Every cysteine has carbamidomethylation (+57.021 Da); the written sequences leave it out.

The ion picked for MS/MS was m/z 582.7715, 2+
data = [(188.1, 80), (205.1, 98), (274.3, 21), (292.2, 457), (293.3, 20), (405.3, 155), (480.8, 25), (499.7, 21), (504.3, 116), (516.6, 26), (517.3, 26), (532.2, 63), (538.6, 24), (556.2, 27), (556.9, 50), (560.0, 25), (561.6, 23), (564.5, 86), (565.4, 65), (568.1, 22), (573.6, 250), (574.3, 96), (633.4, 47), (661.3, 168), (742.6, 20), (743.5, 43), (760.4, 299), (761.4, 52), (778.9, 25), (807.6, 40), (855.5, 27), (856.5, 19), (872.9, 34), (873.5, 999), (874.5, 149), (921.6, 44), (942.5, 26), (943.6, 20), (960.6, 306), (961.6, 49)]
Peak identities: 205.1 [y1 +W], 292.2 [y2 +S], 405.3 [y3 +I], 504.3 [y4 +V], 921.6 [y7 +CQE], 532.2 [b4], 661.3 [b5 +E], 760.4 [b6 +V], 873.5 [b7 +I], 960.6 [b8 +S], 274.3 [y2-H2O], 855.5 [b7-H2O], 942.5 [b8-H2O], 573.6 [prec-H2O^2+], 874.5 [b7 isotope], 961.6 [b8 isotope]
Candidate: DKCQEVISW
Confidence: 99%
Elemental formula: C50H77N13O17S; Calculated monoisotopic mass: 1163.5281 Da; Matched intensity: 78%; Cleavages seen: 6 of 8; Organism: Homo sapiens; Precursor neutral mass: 1163.528 Da

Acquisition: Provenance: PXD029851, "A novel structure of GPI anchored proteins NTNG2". The sample was taken from Homo sapiens. The study examines which ethanolamine-phosphate on the GPI glycan (on the second or third mannose) bridges the GPI-anchored protein NTNG2. HA-tagged NTNG2 expressed in Expi293F cells was released by PI-PLC, purified, and its C-terminal GPI-linked peptide was characterised by LC-MS/MS. A single run is deposited. Conditions of this sample: strain: Expi293F; material: purified protein from PI-PLC-released cell supernatant; genotype: transient expression of HA-NTNG2; extract: HA affinity purification, in-gel chymotrypsin digest. The digest was prepared with chymotrypsin. The mass spectrometer was LTQ Orbitrap Velos. Fragment masses are of low resolution, good to about 0.5 m/z.